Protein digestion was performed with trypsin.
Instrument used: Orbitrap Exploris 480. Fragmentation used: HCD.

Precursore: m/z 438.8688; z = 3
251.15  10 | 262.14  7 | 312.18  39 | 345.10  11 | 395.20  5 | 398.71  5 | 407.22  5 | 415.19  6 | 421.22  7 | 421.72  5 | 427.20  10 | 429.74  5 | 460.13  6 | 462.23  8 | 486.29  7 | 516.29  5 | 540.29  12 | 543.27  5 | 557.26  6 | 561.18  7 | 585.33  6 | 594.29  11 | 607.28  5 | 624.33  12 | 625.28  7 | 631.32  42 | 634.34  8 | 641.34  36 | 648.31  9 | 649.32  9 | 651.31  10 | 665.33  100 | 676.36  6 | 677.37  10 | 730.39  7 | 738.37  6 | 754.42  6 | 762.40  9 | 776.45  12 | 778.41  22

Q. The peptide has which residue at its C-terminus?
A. That is arginine (R).

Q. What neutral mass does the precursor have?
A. By the relation M = (m/z − 1.00728) × 3, M is 1313.585 Da.

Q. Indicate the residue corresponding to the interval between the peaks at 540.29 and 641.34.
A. The gap comes to 101.05. The residue that fits is threonine (T), residue mass 101.05.

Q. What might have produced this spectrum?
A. TDDNDITLDHR (prob. 0.99)

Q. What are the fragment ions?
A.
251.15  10 [?] | 262.14  7 [?] | 312.18  39 [y2] | 345.10  11 [int(DDN)] | 395.20  5 [?] | 398.71  5 [?] | 407.22  5 [?] | 415.19  6 [?] | 421.22  7 [?] | 421.72  5 [?] | 427.20  10 [y3] | 429.74  5 [?] | 460.13  6 [int(DDND)] | 462.23  8 [?] | 486.29  7 [?] | 516.29  5 [?] | 540.29  12 [y4] | 543.27  5 [?] | 557.26  6 [?] | 561.18  7 [b5] | 585.33  6 [?] | 594.29  11 [?] | 607.28  5 [y10++] | 624.33  12 [?] | 625.28  7 [?] | 631.32  42 [?] | 634.34  8 [?] | 641.34  36 [y5] | 648.31  9 [?] | 649.32  9 [?] | 651.31  10 [?] | 665.33  100 [?] | 676.36  6 [?] | 677.37  10 [?] | 730.39  7 [?] | 738.37  6 [?] | 754.42  6 [y6] | 762.40  9 [?] | 776.45  12 [?] | 778.41  22 [?]

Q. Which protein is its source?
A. FHA domain-containing protein (mxan5591, Q1A7N6), residues 222 to 232; the same sequence is also encoded elsewhere (other genes: 2).

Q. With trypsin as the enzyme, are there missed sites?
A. Missed sites: 0.